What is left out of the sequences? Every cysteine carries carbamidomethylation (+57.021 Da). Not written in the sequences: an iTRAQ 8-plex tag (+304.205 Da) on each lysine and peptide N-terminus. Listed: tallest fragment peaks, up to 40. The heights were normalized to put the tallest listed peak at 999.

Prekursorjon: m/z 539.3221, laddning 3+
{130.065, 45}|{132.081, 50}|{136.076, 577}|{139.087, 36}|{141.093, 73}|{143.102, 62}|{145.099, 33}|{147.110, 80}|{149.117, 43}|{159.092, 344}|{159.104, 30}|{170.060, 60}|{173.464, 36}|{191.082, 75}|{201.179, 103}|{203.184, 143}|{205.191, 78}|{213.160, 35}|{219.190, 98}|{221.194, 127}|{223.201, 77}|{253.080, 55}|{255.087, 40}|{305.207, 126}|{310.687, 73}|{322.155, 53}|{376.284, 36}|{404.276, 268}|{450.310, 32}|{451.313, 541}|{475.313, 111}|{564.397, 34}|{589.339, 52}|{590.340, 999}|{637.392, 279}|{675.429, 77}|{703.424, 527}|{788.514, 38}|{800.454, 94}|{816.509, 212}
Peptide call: VADLLYWK (99%)
Precursor error: -9.3 ppm | Share of listed intensity explained: 71% | Bonds covered: 7 of 7 | Precursor neutral mass: 1614.944 Da | Order taken from the database: none
Labelled peaks: y1 +K 451.313, y2 +W 637.392, y3 +Y 800.454, b1 +V 404.276, b2 +A 475.313, b3 +D 590.340, b4 +L 703.424, b5 +L 816.509, y2-NH3(2+) 310.687, a1 376.284, a4 675.429, a5 788.514, imm Y 136.076, imm W 159.092

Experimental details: Organism: Sus scrofa domesticus. Recorded for this sample: run type: fraction series; strain: Duroc x Landrace x Large White crossbred; material: longissimus dorsi skeletal muscle; multiplexed diets: control (1.31% lysine), lysine deficiency (0.83% lysine), lysine rescue, pooled reference; fraction: 8. The digesting enzyme was trypsin. The spectra come from Orbitrap Fusion, and fragmentation was by HCD.